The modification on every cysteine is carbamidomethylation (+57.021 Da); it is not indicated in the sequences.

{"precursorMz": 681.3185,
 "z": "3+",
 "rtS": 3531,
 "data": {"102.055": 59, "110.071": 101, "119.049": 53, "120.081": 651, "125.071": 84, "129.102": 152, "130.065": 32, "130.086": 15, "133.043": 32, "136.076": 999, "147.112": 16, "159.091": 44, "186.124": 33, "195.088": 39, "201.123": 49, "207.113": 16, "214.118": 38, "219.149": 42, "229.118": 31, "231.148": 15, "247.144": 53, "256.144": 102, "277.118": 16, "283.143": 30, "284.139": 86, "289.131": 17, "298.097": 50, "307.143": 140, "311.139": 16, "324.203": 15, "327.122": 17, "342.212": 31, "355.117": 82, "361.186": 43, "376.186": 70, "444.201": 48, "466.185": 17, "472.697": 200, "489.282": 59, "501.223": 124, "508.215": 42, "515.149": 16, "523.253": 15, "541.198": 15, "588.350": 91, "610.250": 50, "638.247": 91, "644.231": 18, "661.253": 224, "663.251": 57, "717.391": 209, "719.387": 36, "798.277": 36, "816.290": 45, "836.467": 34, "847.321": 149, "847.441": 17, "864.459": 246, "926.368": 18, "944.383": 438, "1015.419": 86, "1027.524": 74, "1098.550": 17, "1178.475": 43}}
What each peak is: 147.11 y1, 307.14 y2, 444.20 y3, 501.22 y4, 661.25 y5, 944.38 y7, 472.70 y7++, 1015.42 y8, 508.22 y8++, 1178.48 y9, 342.21 b3, 489.28 b4, 588.35 b5, 717.39 b6, 864.46 b7, 1027.52 b8, 1098.55 b9, 129.10 y1-H2O, 130.09 y1-NH3, 289.13 y2-H2O, 644.23 y5-NH3, 324.20 b3-H2O, 836.47 a7, 186.12 int NV-CO, 195.09 int GH, 201.12 int VE-CO, 214.12 int NV, 219.15 int VF-CO, 229.12 int VE, 247.14 int VF, 256.14 int PW-CO, 277.12 int EF, 283.14 int FY-CO, 284.14 int PW, 298.10 int HC, 311.14 int FY, 355.12 int CGH, 361.19 int NVF, 376.19 int FVE, 515.15 int CGHC, 523.25 int FVEF, 541.20 int WCGH, 638.25 int PWCGH, 798.28 int PWCGHC, 102.06 immonium E, 110.07 immonium H, 120.08 immonium F, 133.04 immonium C(cam), 136.08 immonium Y, 159.09 immonium W
Peptide: KNVFVEFYAPWCGHCK - 99%
Chemical formula: C95H132N24O23S2 | Calculated monoisotopic mass: 2040.9339 Da | Explained intensity: 90% | Protein match: Protein disulfide-isomerase (P4HB, P07237) | Position in protein: 386-401 | Taxon: Homo sapiens | Precursor neutral mass: 2040.934 Da

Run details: Biological source: Homo sapiens. Anti-FLAG immunoprecipitation from HepG2 lysates, SDS-PAGE, in-gel trypsin digestion; nano-LC on C18 column, Q Exactive, data-dependent top-20 HCD, positive mode. Sample details: strain: HepG2; material: cells; genotype: FLAG-tagged Fam20C overexpression; extract: anti-FLAG immunoprecipitation, in-gel digest. The protease used was trypsin. MS2 spectra: HCD, acquired on Q Exactive.